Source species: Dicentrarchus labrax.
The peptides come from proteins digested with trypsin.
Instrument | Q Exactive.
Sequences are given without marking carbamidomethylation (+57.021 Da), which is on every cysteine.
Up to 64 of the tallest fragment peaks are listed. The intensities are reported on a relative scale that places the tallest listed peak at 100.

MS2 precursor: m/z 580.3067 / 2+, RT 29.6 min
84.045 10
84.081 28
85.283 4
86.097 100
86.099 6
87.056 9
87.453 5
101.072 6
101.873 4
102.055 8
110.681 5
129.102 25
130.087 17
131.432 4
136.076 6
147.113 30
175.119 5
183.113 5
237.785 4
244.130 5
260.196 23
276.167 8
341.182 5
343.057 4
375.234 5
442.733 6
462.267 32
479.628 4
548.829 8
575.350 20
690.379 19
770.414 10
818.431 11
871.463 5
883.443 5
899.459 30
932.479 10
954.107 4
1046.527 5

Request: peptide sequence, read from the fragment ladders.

With m/z 580.3067 and charge 2+, the precursor has a neutral mass of 1158.599 Da.

y-ion ladder, read starting at the C-terminus, from H2O plus a proton (19.018):
y1 175.119: +156.101 = R
y2 276.167: +101.048 = T
y3 375.234: +99.067 = V
y4 462.267: +87.033 = S
y5 575.350: +113.083 = L/I
y6 690.379: +115.029 = D
y7 818.431: +128.052 = Q
y8 932.479: +114.048 = N
y9 1046.527: +114.048 = N
Step from the last y ion to MH+: 113.08 = L/I

INNQDISVTR matches; calculated mass 1158.599 Da. Caveat: nothing in these steps tells L from I.

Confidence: firm
Identified fragments:
m/z 175.119: y1
m/z 276.167: y2
m/z 375.234: y3
m/z 462.267: y4
m/z 575.350: y5
m/z 690.379: y6
m/z 818.431: y7
m/z 932.479: y8
m/z 1046.527: y9
m/z 84.045: Q-NH3 immonium
m/z 86.097: L/I immonium
m/z 87.056: N immonium
m/z 101.072: Q immonium